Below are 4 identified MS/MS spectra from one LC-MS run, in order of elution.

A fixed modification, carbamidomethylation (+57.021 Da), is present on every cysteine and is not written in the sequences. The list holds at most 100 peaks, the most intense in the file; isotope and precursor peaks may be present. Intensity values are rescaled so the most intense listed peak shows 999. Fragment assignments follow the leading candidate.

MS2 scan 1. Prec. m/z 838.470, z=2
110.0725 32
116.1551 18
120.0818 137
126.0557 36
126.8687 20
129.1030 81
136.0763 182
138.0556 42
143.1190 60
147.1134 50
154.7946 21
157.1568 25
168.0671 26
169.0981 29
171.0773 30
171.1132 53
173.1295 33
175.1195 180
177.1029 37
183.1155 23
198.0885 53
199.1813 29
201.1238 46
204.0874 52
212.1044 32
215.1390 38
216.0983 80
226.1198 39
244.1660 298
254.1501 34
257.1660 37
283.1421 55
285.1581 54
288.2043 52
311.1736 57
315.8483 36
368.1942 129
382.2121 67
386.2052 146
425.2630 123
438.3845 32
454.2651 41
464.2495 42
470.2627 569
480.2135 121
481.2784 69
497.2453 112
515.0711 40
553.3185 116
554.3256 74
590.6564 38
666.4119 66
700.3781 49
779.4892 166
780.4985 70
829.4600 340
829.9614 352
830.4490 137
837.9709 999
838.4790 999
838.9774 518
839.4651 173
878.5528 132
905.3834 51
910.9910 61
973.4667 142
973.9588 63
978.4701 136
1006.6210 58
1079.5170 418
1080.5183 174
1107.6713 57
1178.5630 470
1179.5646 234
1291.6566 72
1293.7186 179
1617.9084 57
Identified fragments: y1 +R 175.12, y2 +L 288.20, y3 +H 425.26, y4 +Q 553.32, y5 +I 666.41, y6 +L 779.49, y7 +V 878.55, y8 +Q 1006.62, y9 +T 1107.67, b1 +(ac)-Q 171.08, p-H2O^2+ 829.46, int VNA 285.16, int VNAT 386.21, Imm-H 110.07, y4 iso1 554.33, y6 iso1 780.50, p-H2O^2+ iso1 829.96
Putative peptide: (ac)-QGGVNATQVLIQHLR (prob. 0.99)

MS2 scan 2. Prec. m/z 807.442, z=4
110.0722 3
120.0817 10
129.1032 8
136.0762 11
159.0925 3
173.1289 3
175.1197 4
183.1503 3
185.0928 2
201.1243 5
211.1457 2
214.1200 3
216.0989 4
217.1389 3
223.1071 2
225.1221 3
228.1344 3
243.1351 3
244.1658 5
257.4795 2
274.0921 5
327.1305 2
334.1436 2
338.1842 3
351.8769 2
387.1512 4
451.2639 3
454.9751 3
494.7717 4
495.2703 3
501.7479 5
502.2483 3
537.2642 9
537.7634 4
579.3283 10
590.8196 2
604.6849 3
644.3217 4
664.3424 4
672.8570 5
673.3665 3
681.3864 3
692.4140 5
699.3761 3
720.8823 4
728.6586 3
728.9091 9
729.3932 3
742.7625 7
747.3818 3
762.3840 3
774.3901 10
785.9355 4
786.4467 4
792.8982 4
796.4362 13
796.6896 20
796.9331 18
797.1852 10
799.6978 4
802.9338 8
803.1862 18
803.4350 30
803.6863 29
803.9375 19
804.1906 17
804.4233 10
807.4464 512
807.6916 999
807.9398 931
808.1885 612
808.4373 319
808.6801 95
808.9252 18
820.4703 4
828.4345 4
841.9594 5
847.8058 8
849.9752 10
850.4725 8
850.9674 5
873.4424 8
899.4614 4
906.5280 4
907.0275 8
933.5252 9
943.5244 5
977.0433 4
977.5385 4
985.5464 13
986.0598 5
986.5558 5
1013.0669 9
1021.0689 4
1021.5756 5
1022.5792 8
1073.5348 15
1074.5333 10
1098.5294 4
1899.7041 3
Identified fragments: y1 +R 175.12, y9^2+ 494.77, y12^2+ +ARE 672.86, y13^2+ +L 729.39, y14^2+ +L 785.94, y15^2+ +Q 849.98, y16^2+ +L 906.53, y16^3+ 604.68, y18^2+ +SA 985.55, y19^2+ +A 1021.07, b7 774.39, b8 +V 873.44, b9^2+ +E 501.75, b10 +A 1073.53, b10^2+ 537.26, y12-NH3^2+ 664.34, y13-NH3^2+ 720.88, y17-NH3^2+ 933.53, y18-NH3^2+ 977.04, p-H2O^4+ 802.93, p-NH3^4+ 803.19, y9^2+ iso1 495.27, b9^2+ iso1 502.25, b10^2+ iso1 537.76, p-NH3^4+ iso1 803.44, p-NH3^4+ iso2 803.69, p-NH3^4+ iso3 803.94, y15^2+ iso1 850.47, y15^2+ iso2 850.97, y16^2+ iso1 907.03, y18-NH3^2+ iso1 977.54, y19^2+ iso1 1021.58, b10 iso1 1074.53
Putative peptide: STERNVSVEALASALQLLAREQQSTGRVGR (prob. 0.90)

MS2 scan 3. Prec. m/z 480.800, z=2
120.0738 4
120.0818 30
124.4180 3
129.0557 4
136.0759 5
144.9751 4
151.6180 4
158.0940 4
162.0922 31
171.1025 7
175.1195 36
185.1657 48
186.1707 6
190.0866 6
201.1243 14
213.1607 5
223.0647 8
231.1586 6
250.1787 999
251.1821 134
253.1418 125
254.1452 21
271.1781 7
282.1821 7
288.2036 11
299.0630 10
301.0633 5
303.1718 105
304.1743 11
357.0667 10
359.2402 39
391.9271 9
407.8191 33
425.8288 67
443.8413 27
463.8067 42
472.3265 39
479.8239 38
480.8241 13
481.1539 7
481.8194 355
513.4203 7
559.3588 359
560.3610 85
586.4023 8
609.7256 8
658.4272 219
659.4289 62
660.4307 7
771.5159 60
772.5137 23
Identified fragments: y1 +R 175.12, y2 +L 288.20, y3 +A 359.24, y4 +L 472.33, y5 +S 559.36, y6 +V 658.43, y7 +L 771.52, b1 +(ac)-F 190.09, b2 +L 303.17, y1-NH3 158.09, y2-NH3 271.18, a1 162.09, int LV-CO 185.17, int SL 201.12, int LV 213.16, Imm-F 120.08, int LV-CO iso1 186.17, b2 iso1 304.17, y5 iso1 560.36, y6 iso1 659.43, y6 iso2 660.43, y7 iso1 772.51
Putative peptide: (ac)-FLVSLALR (prob. 0.99)

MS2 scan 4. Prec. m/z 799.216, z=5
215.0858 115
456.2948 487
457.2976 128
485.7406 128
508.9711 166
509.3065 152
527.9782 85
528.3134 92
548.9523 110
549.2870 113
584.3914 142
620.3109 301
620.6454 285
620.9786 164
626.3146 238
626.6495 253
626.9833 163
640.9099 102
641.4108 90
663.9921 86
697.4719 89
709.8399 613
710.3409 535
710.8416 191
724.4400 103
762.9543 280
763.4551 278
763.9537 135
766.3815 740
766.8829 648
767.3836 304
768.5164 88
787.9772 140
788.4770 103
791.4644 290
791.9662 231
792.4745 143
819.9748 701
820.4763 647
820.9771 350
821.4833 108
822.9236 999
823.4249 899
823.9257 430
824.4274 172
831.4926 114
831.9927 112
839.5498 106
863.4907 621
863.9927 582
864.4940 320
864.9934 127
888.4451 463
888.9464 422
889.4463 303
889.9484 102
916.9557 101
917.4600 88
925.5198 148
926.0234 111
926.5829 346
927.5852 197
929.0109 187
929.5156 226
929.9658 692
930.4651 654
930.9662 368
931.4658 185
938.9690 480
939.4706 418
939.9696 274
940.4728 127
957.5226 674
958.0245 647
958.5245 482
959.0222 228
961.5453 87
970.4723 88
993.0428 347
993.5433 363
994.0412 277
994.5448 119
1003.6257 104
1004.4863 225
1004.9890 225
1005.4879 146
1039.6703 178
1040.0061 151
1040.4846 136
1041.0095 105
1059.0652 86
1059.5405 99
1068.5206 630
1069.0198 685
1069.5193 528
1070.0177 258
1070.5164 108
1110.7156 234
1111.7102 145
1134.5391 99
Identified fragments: y4 456.29, y5 +K 584.39, y6 +L 697.47, y7 +A 768.52, y8 +A 839.55, y9 +S 926.58, y10 +I 1039.67, y13^2+ +GLA 640.91, y15^2+ +PM(ox) 762.95, y15^3+ 508.97, y16^2+ +G 791.46, y16^3+ 527.98, y17^2+ +G 819.97, y18^2+ +S 863.49, y19^2+ +M 929.01, y20^2+ +G 957.52, y21^2+ +A 993.04, b9 970.47, b9^2+ 485.74, b13^2+ 709.84, b14^2+ +L 766.38, b15^2+ +L 822.92, b15^3+ 548.95, b16^2+ +M 888.45, b17^2+ +T 938.97, b17^3+ 626.31, b18^2+ +M 1004.49, b20^2+ +AG 1068.52, y17-CH4SO^2+ 787.98, y18-CH4SO^2+ 831.49, y20-CH4SO^2+ 925.52, b17-H2O^2+ 929.97, y4 iso1 457.30, y15^3+ iso1 509.31, y16^3+ iso1 528.31, b15^3+ iso1 549.29, b17^3+ iso1 626.65, b17^3+ iso2 626.98, y13^2+ iso1 641.41, b13^2+ iso1 710.34, b13^2+ iso2 710.84, y15^2+ iso1 763.46, y15^2+ iso2 763.95, b14^2+ iso1 766.88, b14^2+ iso2 767.38, y17-CH4SO^2+ iso1 788.48, y16^2+ iso1 791.97, y16^2+ iso2 792.47, y17^2+ iso1 820.48, y17^2+ iso2 820.98, y17^2+ iso3 821.48, b15^2+ iso1 823.42, b15^2+ iso2 823.93, b15^2+ iso3 824.43, y18-CH4SO^2+ iso1 831.99, y18^2+ iso1 863.99, y18^2+ iso2 864.49, y18^2+ iso3 864.99, b16^2+ iso1 888.95, b16^2+ iso2 889.45, b16^2+ iso3 889.95, y20-CH4SO^2+ iso1 926.02, y9 iso1 927.59, y19^2+ iso1 929.52, b17-H2O^2+ iso1 930.47, b17-H2O^2+ iso2 930.97, b17-H2O^2+ iso3 931.47, b17^2+ iso1 939.47, b17^2+ iso2 939.97, b17^2+ iso3 940.47, y20^2+ iso1 958.02, y20^2+ iso2 958.52, y20^2+ iso3 959.02, y21^2+ iso1 993.54, y21^2+ iso2 994.04, y21^2+ iso3 994.54, b18^2+ iso1 1004.99, b18^2+ iso2 1005.49, b20^2+ iso1 1069.02, b20^2+ iso2 1069.52, b20^2+ iso3 1070.02
Putative peptide: ERGRDGAIDLGYDLLMTMAGMSGGPM(ox)GLAISAALKPALR (prob. 0.99)

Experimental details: organism=Homo sapiens. The proteins had been digested by trypsin. The peptide ions were fragmented by HCD.